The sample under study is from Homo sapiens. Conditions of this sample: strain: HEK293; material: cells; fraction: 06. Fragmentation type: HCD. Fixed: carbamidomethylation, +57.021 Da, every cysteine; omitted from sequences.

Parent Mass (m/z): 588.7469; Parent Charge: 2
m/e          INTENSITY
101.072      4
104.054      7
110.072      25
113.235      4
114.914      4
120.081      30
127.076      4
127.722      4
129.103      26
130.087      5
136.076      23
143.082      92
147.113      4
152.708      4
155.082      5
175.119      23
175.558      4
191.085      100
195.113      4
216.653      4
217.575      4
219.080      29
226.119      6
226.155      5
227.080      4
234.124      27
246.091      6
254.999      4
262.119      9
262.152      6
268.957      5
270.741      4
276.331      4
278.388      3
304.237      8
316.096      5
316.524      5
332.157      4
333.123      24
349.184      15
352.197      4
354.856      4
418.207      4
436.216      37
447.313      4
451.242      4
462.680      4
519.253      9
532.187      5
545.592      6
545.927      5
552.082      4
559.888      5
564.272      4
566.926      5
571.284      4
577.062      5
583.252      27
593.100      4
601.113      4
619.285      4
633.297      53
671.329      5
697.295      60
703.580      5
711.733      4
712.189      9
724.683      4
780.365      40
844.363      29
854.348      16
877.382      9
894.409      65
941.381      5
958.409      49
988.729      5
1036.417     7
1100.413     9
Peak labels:
ion	m/z
y1 +R	175.119
y2 +S	262.152
y3 +S	349.184
y4 +S	436.216
y5 +M(ox)	583.252
y6 +N	697.295
y7 +F	844.363
y8 +N	958.409
b2 +SM	219.080
b3 +N	333.123
y3-NH3	332.157
y4-H2O	418.207
y5-CH4SO	519.253
y6-CH4SO	633.297
y7-CH4SO	780.365
y8-CH4SO	894.409
y8-NH3	941.381
b3-NH3	316.096
a2	191.085
internal-NF-CO	234.124
internal-MN	246.091
internal-NF	262.119
imm(M)	104.054
imm(F)	120.081
Possible identities:
1. SMNFNM(ox)SSSR, confident, 99%
Measured neutral mass: 1175.479 Da